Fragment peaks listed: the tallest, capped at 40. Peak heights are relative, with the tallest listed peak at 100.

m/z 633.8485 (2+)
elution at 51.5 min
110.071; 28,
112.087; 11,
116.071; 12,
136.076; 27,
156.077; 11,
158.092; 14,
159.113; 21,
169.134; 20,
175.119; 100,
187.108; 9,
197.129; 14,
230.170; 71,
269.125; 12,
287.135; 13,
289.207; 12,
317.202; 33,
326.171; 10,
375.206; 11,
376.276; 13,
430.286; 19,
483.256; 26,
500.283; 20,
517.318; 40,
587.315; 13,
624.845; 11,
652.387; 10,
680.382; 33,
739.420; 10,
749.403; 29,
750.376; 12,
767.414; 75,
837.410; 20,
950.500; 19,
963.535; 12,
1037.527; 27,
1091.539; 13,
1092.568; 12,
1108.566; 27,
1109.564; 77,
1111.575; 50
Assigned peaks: y1+ +R = 175.119; y4+ +PVE = 500.283; y5+ +S = 587.315; y6+ +Y = 750.376; y7+ +S = 837.410; y8+ +L = 950.500; b1+ +(+229.16)-S = 317.202; b2+ +L = 430.286; b3+ +S = 517.318; b4+ +Y = 680.382; b5+ +S = 767.414; b7+ +PV = 963.535; b8+ +E = 1092.568; y1-NH3+ = 158.092; y2-NH3+ = 287.135; y4-NH3+ = 483.256; b5-H2O+ = 749.403; a1+ = 289.207; a4+ = 652.387; a5+ = 739.420; precursor-H2O++ = 624.845; internal PV-CO = 169.134; internal PV = 197.129; internal PVE = 326.171; imm. R-NH3 = 112.087; imm. Y = 136.076; tag ion = 230.170
Top candidate: (+229.16)-SLSYSPVER
Probability: 99%
Mods: a TMT 6/10/11-plex tag on the N-terminus | Theoretical neutral mass: 1265.6819 Da | Mass error: +0.5 ppm | Bond coverage: 7 of 8 | Protein match: Serine/arginine repetitive matrix protein 2 (SRRM2, Q9UQ35) | Location: 2690-2698 | Neutral mass: 1265.682 Da | Residues the ladder does not order: P6-V7

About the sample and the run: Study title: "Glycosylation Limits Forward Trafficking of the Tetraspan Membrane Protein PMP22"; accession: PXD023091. Source organism: Homo sapiens. The sample was digested using trypsin. The technique used to fragment the peptides was HCD.